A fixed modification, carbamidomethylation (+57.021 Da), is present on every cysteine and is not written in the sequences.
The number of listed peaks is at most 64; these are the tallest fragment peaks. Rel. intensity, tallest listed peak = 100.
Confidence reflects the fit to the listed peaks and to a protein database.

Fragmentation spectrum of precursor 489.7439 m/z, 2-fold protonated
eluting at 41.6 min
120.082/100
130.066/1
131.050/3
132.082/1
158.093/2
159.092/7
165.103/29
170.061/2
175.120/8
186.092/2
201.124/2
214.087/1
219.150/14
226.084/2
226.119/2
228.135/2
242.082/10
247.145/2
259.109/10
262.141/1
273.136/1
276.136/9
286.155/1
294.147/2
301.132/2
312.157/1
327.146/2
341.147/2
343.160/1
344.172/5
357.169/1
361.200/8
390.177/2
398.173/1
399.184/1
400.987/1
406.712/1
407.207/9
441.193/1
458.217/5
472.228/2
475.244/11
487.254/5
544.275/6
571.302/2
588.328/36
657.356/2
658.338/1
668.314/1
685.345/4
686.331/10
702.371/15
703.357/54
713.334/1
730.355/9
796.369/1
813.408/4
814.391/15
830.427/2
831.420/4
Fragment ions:
y1 +R	175.12
y2 +W	361.20
y3 +N	475.24
y4 +L	588.33
y5 +N(+0.98)	703.36
y6 +Q	831.42
b2 +FQ	276.14
y1-NH3	158.09
y2-NH3	344.17
y3-NH3	458.22
y4-NH3	571.30
y4-NH3(2+)	286.16
y5-NH3	686.33
y6-NH3	814.39
b2-NH3	259.11
int. LN	228.14
int. NW-CO	273.14
int. NW	301.13
int. N(+0.98)LN	343.16
imm F	120.08
imm W	159.09
Best hit: FQN(+0.98)LNWR
ID confidence: almost certain, 99%
PTMs: deamidation on N3; Precursor error: +1.4 ppm; Precursor neutral mass: 977.473 Da

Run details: Species of origin: Homo sapiens. Digestion enzyme: trypsin. MS/MS fragmentation: HCD.